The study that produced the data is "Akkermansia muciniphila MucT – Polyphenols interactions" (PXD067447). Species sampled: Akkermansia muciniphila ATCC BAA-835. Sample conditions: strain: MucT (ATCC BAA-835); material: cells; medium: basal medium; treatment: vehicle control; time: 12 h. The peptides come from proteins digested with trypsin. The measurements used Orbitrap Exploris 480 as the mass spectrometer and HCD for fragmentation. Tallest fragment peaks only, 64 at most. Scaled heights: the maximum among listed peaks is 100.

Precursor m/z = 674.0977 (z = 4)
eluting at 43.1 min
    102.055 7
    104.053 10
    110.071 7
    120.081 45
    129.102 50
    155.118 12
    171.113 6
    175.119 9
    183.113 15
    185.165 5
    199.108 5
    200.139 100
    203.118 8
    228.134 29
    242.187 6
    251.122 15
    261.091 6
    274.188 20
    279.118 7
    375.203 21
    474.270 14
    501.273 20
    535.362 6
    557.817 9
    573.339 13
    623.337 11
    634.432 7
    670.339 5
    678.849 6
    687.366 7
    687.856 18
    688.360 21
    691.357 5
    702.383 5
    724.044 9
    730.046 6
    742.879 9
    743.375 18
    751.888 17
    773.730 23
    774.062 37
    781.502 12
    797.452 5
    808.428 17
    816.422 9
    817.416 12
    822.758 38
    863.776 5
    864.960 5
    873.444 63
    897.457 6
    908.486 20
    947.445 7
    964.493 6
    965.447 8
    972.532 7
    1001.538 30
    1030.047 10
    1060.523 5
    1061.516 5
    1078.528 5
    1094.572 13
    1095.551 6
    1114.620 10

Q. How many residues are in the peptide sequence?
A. 23 amino acid residues.

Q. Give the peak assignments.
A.
175.12: y1+ +R
274.19: y2+ +V
474.27: y4+ +AE
573.34: y5+ +V
688.36: y6+ +D
816.42: y7+ +Q
873.44: y8+ +G
1001.54: y9+ +K
501.27: y9++
1114.62: y10+ +I
557.82: y10++
623.34: y11++ +M
687.86: y12++ +E
751.89: y13++ +Q
808.43: y14++ +I
864.96: y15++ +I
908.49: y16++ +S
972.53: y17++ +K
1030.05: y18++ +D
1094.57: y19++ +E
730.05: y19+++
773.73: y20+++ +M
822.76: y21+++ +F
228.13: b2+ +NL
375.20: b3+ +F
965.45: b8+
1078.53: b9+ +I
678.85: y12-H2O++
742.88: y13-H2O++
743.38: y13-NH3++
1060.52: b9-H2O+
200.14: a2+
171.11: int VA
242.19: int IK
251.12: int FM-CO
261.09: int ME
279.12: int FM
102.06: immonium E
104.05: immonium M
120.08: immonium F
774.06: y20+++ 13C

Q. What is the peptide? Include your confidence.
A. NLFMEDKSIIQEMIKGQDVAEVR
Conf.: firm, 99%